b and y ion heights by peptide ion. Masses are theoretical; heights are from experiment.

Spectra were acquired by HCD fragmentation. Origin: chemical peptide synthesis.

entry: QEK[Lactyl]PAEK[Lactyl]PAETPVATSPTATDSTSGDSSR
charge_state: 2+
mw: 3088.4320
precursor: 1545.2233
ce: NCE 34
mz: [175.119, 258.108, 349.183, 458.225, 755.357, 796.343, 911.370, 955.473, 1012.418, 1083.455, 1281.555, 1368.587, 1469.635, 1736.793]
intensity: [189, 174, 429, 688, 465, 1000, 339, 370, 275, 270, 454, 438, 202, 802]
annotation: ["y1", "b2", "y3", "b3", "b6", "y8", "y9", "b7", "y10", "y11", "y13", "y14", "y15", "y18"]

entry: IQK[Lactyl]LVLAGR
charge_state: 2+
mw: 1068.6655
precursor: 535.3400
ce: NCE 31
mz: [175.119, 208.634, 232.140, 242.150, 303.178, 414.769, 416.262, 442.266, 448.284, 478.798, 515.330, 555.350, 628.414, 654.419, 828.530, 956.589]
intensity: [438, 4, 106, 438, 379, 19, 348, 325, 8, 103, 343, 29, 791, 36, 1000, 144]
annotation: ["y1", "y4^2+", "y2", "b2", "y3", "y7^2+", "y4", "b3", "b8^2+", "y8^2+", "y5", "b4", "y6", "b5", "y7", "y8"]

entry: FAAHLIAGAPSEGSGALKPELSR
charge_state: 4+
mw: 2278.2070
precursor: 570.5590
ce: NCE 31
mz: [175.119, 219.113, 262.151, 270.650, 301.169, 362.711, 365.216, 375.235, 415.226, 421.758, 426.740, 427.209, 444.237, 457.277, 476.588, 485.788, 500.267, 504.278, 529.304, 540.293, 557.814, 560.302, 601.330, 611.814, 622.336, 653.377, 665.852, 714.378, 719.360, 724.414, 729.425, 778.407, 781.436, 813.926, 842.509, 852.473, 913.547, 970.568, 1114.621, 1243.664, 1330.696, 1498.786]
intensity: [706, 6, 17, 52, 135, 14, 46, 86, 10, 20, 48, 173, 6, 38, 427, 114, 32, 86, 112, 429, 439, 11, 1000, 21, 237, 189, 660, 806, 6, 115, 193, 14, 417, 58, 101, 509, 74, 55, 56, 10, 21, 8]
annotation: ["y1", "b2", "y2", "b5^2+", "y5^2+", "b7^2+", "y6^2+", "y3", "y12^3+", "y7^2+", "b9^2+", "b4", "y13^3+", "y8^2+", "y14^3+", "y9^2+", "y15^3+", "y4", "y10^2+", "b5", "y11^2+", "b18^3+", "y5", "b13^2+", "y12^2+", "b6", "y13^2+", "y14^2+", "b16^2+", "b7", "y6", "y16^2+", "b8", "y17^2+", "y7", "b9", "y8", "y9", "y11", "y12", "y13", "y15"]

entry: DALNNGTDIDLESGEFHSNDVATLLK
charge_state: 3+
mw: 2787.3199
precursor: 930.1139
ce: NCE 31
mz: [147.113, 187.071, 187.144, 260.197, 300.155, 373.281, 414.198, 474.329, 528.241, 545.366, 549.301, 585.263, 644.434, 715.867, 759.383, 759.461, 801.337, 873.504, 880.447, 914.421, 937.960, 960.536, 994.502, 1029.448, 1052.016, 1097.595, 1102.540, 1122.488, 1131.050, 1188.072, 1244.663, 1245.093, 1271.575, 1321.615, 1373.706, 1415.629, 1430.727, 1517.759, 1646.802]
intensity: [572, 1000, 152, 409, 410, 342, 114, 159, 401, 143, 197, 143, 211, 90, 305, 190, 41, 68, 410, 38, 237, 259, 104, 12, 141, 217, 17, 166, 511, 191, 184, 221, 58, 51, 85, 39, 126, 153, 34]
annotation: ["y1", "b2", "y3^2+", "y2", "b3", "y3", "b4", "y4", "b5", "y5", "y10^2+", "b6", "y6", "y13^2+", "y14^2+", "y7", "b8", "y8", "y16^2+", "b9", "y17^2+", "y9", "y18^2+", "b10", "y19^2+", "y10", "y20^2+", "b21^2+", "y21^2+", "y22^2+", "y11", "y23^2+", "b12", "b25^2+", "y12", "b14", "y13", "y14", "y15"]

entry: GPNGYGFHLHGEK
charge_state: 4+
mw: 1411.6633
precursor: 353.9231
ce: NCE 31
mz: [147.113, 155.081, 235.622, 240.798, 269.124, 276.155, 289.821, 292.164, 308.828, 326.146, 333.177, 360.693, 360.839, 363.182, 382.189, 434.227, 452.555, 462.738, 470.236, 489.209, 544.270, 546.231, 569.265, 572.780, 583.320, 629.802, 693.299, 720.379, 867.447, 924.469]
intensity: [292, 197, 39, 86, 98, 58, 56, 75, 35, 76, 236, 504, 4, 43, 17, 157, 11, 1000, 180, 10, 139, 11, 9, 144, 147, 9, 1, 68, 11, 29]
annotation: ["y1", "b2", "y4^2+", "y6^3+", "b3", "y2", "y7^3+", "y5^2+", "y8^3+", "b4", "y3", "y6^2+", "b10^3+", "y9^3+", "y10^3+", "y7^2+", "y12^3+", "y8^2+", "y4", "b5", "y9^2+", "b6", "b11^2+", "y10^2+", "y5", "y11^2+", "b7", "y6", "y7", "y8"]